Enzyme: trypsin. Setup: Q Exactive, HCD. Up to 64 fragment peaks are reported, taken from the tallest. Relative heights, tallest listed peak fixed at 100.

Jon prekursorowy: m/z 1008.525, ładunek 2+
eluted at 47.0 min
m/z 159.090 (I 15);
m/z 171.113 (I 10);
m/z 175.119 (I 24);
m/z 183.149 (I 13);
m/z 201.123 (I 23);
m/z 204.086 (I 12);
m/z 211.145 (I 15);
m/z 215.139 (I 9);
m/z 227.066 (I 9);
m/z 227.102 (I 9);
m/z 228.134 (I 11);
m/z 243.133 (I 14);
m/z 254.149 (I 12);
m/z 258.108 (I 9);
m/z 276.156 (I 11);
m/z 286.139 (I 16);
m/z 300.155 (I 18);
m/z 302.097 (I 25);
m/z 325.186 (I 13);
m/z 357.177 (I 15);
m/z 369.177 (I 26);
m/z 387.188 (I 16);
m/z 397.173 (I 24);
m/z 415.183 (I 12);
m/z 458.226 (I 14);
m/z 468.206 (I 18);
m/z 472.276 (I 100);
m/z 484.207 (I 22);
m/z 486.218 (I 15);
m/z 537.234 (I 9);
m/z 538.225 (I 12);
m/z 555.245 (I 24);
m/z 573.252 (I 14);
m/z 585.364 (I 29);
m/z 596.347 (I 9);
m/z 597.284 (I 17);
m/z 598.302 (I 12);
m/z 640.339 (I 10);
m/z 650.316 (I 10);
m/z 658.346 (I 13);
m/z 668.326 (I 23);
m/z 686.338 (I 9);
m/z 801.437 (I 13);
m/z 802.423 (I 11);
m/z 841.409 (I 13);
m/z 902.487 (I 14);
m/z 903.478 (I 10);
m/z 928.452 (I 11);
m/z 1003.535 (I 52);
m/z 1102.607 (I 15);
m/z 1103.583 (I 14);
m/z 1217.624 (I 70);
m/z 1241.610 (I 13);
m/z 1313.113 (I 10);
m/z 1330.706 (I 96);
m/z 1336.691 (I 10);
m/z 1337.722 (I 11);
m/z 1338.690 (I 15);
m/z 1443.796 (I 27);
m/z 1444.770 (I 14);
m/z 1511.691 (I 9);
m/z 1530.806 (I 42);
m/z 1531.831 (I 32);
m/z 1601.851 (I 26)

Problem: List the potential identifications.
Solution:
1. EDGLASIIDVTTSELPVEK [firm]

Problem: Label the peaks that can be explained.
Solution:
171.113	internal GL
183.149	internal LP-CO
201.123	internal SI
211.145	internal LP
215.139	internal EL-CO
227.066	b2-H2O
243.133	internal EL
276.156	y2
286.139	internal DGL
302.097	b3
357.177	internal DGLA
387.188	a4
397.173	b4-H2O
415.183	b4
458.226	a5
468.206	b5-H2O
472.276	y4
486.218	b5
555.245	b6-H2O
573.252	b6
585.364	y5
658.346	a7
668.326	b7-H2O
686.338	b7
801.437	y7
902.487	y8
1003.535	y9
1102.607	y10
1217.624	y11
1330.706	y12
1443.796	y13
1530.806	y14
1601.851	y15

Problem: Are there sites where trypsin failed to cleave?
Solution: Missed cleavages: none.

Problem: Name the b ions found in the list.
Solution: b3, b4, b5, b6 and b7.

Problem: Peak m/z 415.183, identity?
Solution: m/z 415.183: b4, the first 4 residues (EDGL), charge 1+.